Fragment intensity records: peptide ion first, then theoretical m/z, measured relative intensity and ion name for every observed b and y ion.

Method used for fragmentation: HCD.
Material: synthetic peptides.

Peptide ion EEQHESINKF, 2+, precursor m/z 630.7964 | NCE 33
166.086		27 <y1>
259.092		16 <b2>
294.181		100 <y2>
387.151		13 <b3>
408.224		34 <y3>
437.725		12 <y7^2+>
521.308		10 <y4>
524.210		40 <b4>
548.257		38 <b9^2+>
566.275		6 <y9^2+>
608.340		30 <y5>
653.253		77 <b5>
737.383		33 <y6>
740.285		90 <b6>
853.369		64 <b7>
874.442		50 <y7>
967.412		76 <b8>
1002.500		7 <y8>

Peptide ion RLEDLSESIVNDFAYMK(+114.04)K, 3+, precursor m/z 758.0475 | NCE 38
147.113		14 <y1>
389.251		53 <y2>
399.235		7 <b3>
465.730		6 <b8^2+>
514.262		46 <b4>
520.291		34 <y3>
627.346		38 <b5>
683.354		35 <y4>
686.341		7 <b12^2+>
714.378		26 <b6>
754.392		27 <y5>
843.421		62 <b7>
901.460		20 <y6>
930.453		100 <b8>
1043.537		54 <b9>
1130.530		20 <y8>
1142.605		14 <b10>
1229.598		9 <y9>
1371.675		11 <b12>

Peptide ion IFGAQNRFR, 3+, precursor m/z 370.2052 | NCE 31
175.119		16 <y1>
261.160		2 <b2>
322.187		5 <y2>
360.699		2 <y5^2+>
396.217		4 <y6^2+>
424.728		100 <y7^2+>
498.262		90 <y8^2+>

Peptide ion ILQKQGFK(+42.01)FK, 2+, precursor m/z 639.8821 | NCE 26
147.113		21 <y1>
227.175		37 <b2>
294.181		28 <y2>
355.234		33 <b3>
462.769		16 <y7^2+>
464.287		19 <y3>
483.329		10 <b4>
493.295		7 <b8^2+>
526.798		78 <y8^2+>
583.340		100 <y9^2+>
611.388		27 <b5>
668.377		67 <y5>
796.435		78 <y6>
815.477		7 <b7>
924.530		94 <y7>
985.583		18 <b8>
1052.589		60 <y8>
1132.651		16 <b9>
1165.673		6 <y9>

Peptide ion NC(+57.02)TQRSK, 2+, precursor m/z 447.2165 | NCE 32
147.113		8 <y1>
234.145		6 <y2>
275.081		24 <b2>
310.180		8 <y5^2+>
390.195		50 <y6^2+>
390.246		7 <y3>
518.305		29 <y4>
619.352		100 <y5>
660.288		4 <b5>
747.320		3 <b6>
779.383		22 <y6>

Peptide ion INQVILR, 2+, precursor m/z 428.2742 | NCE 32
175.119		62 <y1>
228.134		23 <b2>
288.203		55 <y2>
356.193		8 <b3>
401.287		75 <y3>
455.261		3 <b4>
500.355		63 <y4>
628.414		89 <y5>
742.457		100 <y6>

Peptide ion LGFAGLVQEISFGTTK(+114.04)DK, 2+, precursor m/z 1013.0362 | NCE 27
147.113		7 <y1>
262.140		10 <y2>
318.181		12 <b3>
389.218		10 <b4>
446.240		22 <b5>
504.278		6 <y3>
559.324		37 <b6>
605.325		12 <y4>
658.392		35 <b7>
706.373		10 <y5>
763.394		54 <y6>
786.451		17 <b8>
818.931		7 <y14^2+>
854.449		24 <y15^2+>
910.463		42 <y7>
915.493		26 <b9>
927.983		7 <y16^2+>
956.494		10 <y17^2+>
997.495		88 <y8>
1028.578		17 <b10>
1110.579		50 <y9>
1115.609		8 <b11>
1239.622		43 <y10>
1367.680		100 <y11>
1466.749		67 <y12>
1579.833		8 <y13>
1636.854		16 <y14>

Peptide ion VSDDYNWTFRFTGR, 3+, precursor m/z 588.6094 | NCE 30
175.119		2 <y1>
187.108		10 <b2>
442.741		3 <y7^2+>
480.257		2 <y4>
535.780		5 <y8^2+>
592.802		12 <y9^2+>
674.333		29 <y10^2+>
731.847		31 <y11^2+>
789.360		64 <y12^2+>
832.876		100 <y13^2+>

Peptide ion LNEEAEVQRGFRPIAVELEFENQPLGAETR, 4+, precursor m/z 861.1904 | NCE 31
175.119		5 <y1>
228.134		4 <b2>
276.167		9 <y2>
372.206		18 <y7^2+>
405.209		4 <y3>
476.246		5 <y4>
533.268		26 <y5>
646.352		12 <y6>
647.006		4 <b17^3+>
715.363		1 <b12^2+>
743.405		100 <y7>
820.431		3 <b14^2+>
855.950		2 <b15^2+>
871.463		9 <y8>
900.452		12 <b23^3+>
905.484		9 <b16^2+>
958.492		2 <y17^2+>
962.502		3 <y25^3+>
970.005		37 <b17^2+>
970.498		42 <b25^3+>
985.506		14 <y9>
1026.547		24 <b18^2+>
1091.069		76 <b19^2+>
1114.549		5 <y10>
1164.603		18 <b20^2+>
1229.124		23 <b21^2+>
1286.146		10 <b22^2+>
1350.175		10 <b23^2+>

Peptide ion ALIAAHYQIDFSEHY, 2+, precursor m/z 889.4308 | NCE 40
182.081		7 <y1>
185.128		72 <b2>
298.213		47 <b3>
319.140		100 <y2>
369.250		22 <b4>
440.287		13 <b5>
448.183		7 <y3>
535.215		14 <y4>
577.346		27 <b6>
682.283		15 <y5>
740.409		17 <b7>
797.310		9 <y6>
868.468		15 <b8>
910.394		4 <y7>
981.552		5 <b9>
1038.453		4 <y8>
1096.579		10 <b10>
1201.516		6 <y9>
1338.575		3 <y10>